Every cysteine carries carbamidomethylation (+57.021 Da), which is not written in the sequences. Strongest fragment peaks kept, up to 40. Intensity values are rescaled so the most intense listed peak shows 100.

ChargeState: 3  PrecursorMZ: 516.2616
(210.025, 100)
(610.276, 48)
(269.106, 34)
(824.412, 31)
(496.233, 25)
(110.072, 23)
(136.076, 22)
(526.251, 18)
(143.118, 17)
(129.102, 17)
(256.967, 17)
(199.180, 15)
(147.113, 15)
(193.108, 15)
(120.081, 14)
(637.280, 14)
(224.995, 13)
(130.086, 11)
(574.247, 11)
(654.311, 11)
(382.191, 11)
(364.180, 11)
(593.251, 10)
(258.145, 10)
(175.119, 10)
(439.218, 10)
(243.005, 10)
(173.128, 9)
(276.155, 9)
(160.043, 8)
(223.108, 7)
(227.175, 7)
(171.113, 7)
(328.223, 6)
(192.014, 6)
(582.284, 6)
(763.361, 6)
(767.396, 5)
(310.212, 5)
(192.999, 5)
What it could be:
1. HMLNNLGLQSYEK (high)
Formula: C67H107N19O21S
Calculated mass: 1545.7610 Da
Precursor error: +1.3 ppm
Explained intensity: 59%
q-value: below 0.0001
Assignments: b5 610.276, b2 269.106, y7 824.412, b4 496.233, H immonium 110.072, Y immonium 136.076, y4 526.251, int(LG-CO) 143.118, y1-H2O 129.102, y1 147.113, y5-NH3 637.280, y1-NH3 130.086, y5 654.311, b3 382.191, b3-H2O 364.180, b5-NH3 593.251, y2-H2O 258.145, y3 439.218, y2 276.155, int(LG) 171.113, a5 582.284, b7-NH3 763.361, y6 767.396

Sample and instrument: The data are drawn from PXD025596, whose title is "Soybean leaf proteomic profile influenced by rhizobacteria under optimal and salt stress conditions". In terms of species, the sample is from Glycine max. Sample details: material: leaf; setting: growth chamber, vermiculite; time: 28 days after planting. The proteins were cleaved with trypsin. The experiment used Q Exactive HF as its mass spectrometer.